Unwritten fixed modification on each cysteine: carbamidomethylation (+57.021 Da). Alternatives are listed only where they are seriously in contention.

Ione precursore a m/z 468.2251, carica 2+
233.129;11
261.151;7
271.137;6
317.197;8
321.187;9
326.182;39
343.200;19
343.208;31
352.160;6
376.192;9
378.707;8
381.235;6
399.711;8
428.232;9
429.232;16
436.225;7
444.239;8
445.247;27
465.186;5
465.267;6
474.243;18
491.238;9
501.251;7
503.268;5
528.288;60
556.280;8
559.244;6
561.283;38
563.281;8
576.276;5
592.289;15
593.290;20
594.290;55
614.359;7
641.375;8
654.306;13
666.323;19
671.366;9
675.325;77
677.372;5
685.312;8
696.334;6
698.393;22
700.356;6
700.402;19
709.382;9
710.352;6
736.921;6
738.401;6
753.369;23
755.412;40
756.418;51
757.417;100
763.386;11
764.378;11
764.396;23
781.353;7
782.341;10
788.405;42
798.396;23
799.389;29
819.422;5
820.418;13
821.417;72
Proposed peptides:
1. M[Oxidation]LNSMPAR - very high, 99%
Mods: oxidation on M1
Chemical formula: C37H66N12O12S2
Theoretical neutral mass: 934.4365 Da
Mass error: -0.9 ppm
Share of listed intensity explained: 22%
Organism: Schizosaccharomyces pombe
Neutral mass: 934.436 Da
Marked peaks:
233.129;11 <a2>
261.151;7 <?>
271.137;6 <?>
317.197;8 <?>
321.187;9 <?>
326.182;39 <y3-17>
343.200;19 <?>
343.208;31 <y3>
352.160;6 <?>
376.192;9 <?>
378.707;8 <?>
381.235;6 <?>
399.711;8 <?>
428.232;9 <?>
429.232;16 <?>
436.225;7 <p-64^2>
444.239;8 <?>
445.247;27 <?>
465.186;5 <?>
465.267;6 <?>
474.243;18 <y4>
491.238;9 <?>
501.251;7 <?>
503.268;5 <?>
528.288;60 <?>
556.280;8 <?>
559.244;6 <?>
561.283;38 <y5>
563.281;8 <?>
576.276;5 <?>
592.289;15 <?>
593.290;20 <?>
594.290;55 <?>
614.359;7 <?>
641.375;8 <?>
654.306;13 <?>
666.323;19 <?>
671.366;9 <?>
675.325;77 <y6>
677.372;5 <?>
685.312;8 <?>
696.334;6 <?>
698.393;22 <?>
700.356;6 <?>
700.402;19 <?>
709.382;9 <?>
710.352;6 <?>
736.921;6 <?>
738.401;6 <?>
753.369;23 <?>
755.412;40 <?>
756.418;51 <?>
757.417;100 <?>
763.386;11 <?>
764.378;11 <?>
764.396;23 <?>
781.353;7 <?>
782.341;10 <?>
788.405;42 <y7>
798.396;23 <?>
799.389;29 <?>
819.422;5 <?>
820.418;13 <?>
821.417;72 <?>

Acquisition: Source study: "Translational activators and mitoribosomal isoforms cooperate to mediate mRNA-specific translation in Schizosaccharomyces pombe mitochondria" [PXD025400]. Derived from Schizosaccharomyces pombe 927. Recorded for this sample: material: mitochondria; extract: anti-cMyc immunoprecipitate. Cleaved with trypsin. Source instrument: timsTOF Pro.